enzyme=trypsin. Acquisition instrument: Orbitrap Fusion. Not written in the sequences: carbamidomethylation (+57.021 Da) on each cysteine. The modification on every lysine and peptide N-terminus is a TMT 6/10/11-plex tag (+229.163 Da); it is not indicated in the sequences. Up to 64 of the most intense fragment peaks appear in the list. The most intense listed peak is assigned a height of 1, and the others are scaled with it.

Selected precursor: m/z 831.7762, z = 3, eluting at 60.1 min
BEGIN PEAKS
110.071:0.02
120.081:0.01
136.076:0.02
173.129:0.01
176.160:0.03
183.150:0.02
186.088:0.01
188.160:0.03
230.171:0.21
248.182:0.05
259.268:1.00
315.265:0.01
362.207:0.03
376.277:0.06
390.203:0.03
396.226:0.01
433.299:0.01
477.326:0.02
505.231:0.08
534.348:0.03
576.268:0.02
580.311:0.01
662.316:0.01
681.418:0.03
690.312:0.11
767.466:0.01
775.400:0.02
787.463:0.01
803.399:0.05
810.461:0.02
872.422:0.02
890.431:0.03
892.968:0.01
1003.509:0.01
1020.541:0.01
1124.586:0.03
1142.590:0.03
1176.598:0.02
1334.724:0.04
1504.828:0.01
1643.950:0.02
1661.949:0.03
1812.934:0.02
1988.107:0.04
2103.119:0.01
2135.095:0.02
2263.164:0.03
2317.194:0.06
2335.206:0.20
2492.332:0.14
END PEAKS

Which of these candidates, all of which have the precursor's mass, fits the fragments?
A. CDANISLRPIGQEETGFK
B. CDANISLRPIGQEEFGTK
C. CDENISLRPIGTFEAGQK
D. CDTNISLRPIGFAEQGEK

Answer B: CDANISLRPIGQEEFGTK. Tally of matched b and y ions: 14 for A, 16 for B, 3 for C and 4 for D.

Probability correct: 99%
Peaks accounted for:
230.17,whole tag
690.31,b4
505.23,b2
376.28,y1
803.40,b5
1334.72,y10
534.35,y3
890.43,b6
681.42,y4
1124.59,y8
390.20,b1
1142.59,b8-NH3
362.21,a1
1812.93,b14
576.27,b3
775.40,a5
477.33,y2
810.46,y5
872.42,b6-H2O
120.08,Imm-F
662.32,a4
1003.51,b7
580.31,b8^2
396.23,internal-PIGQ